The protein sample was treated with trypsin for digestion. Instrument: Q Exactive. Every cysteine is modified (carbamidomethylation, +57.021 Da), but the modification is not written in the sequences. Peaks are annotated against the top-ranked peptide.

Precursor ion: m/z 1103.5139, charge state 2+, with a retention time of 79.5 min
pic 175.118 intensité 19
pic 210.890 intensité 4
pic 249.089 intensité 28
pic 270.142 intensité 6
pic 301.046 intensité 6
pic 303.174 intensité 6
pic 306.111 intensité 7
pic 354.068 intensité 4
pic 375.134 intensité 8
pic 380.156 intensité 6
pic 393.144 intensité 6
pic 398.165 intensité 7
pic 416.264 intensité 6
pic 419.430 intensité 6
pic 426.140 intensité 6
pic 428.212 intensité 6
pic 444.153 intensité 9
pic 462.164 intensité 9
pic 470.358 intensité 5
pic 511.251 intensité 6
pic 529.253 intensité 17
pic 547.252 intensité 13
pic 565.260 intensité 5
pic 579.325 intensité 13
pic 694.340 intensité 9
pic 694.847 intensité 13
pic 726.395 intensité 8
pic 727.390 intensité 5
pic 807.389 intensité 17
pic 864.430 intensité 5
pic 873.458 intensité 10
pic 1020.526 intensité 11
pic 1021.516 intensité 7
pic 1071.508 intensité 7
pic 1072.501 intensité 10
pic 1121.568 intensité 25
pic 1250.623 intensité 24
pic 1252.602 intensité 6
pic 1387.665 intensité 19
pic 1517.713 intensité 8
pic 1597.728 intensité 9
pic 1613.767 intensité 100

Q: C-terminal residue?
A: Residue: arginine (R).

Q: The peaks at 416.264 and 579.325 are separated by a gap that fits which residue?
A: The two peaks differ by 163.061; this matches tyrosine (Y), residue mass 163.063.

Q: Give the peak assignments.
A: y1 +R 175.12 | y2 +Q 303.17 | y3 +L 416.26 | y4 +Y 579.33 | y5 +F 726.40 | y6 +F 873.46 | y7 +F 1020.53 | y8 +T 1121.57 | y9 +E 1250.62 | y10 +H 1387.67 | y10++ 694.34 | y12 +PE 1613.77 | y12++ 807.39 | b2 +M(ox)T 249.09 | b3 +G 306.11 | b4 +S 393.14 | b4-H2O 375.13 | b5-H2O 462.16 | precursor-CH4SO++ 1071.51 | y10++ 13C 694.85

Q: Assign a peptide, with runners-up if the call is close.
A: M(ox)TGSSLPEHETFFFYLQR, 0.99

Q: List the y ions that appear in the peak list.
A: y1, y2, y3, y4, y5, y6, y7, y8, y9, y10 and y12.

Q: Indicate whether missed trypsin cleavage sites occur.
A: Missed cleavages: none.

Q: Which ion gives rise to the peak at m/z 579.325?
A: m/z 579.325 is y4: the last 4 residues (YLQR), charge 1+.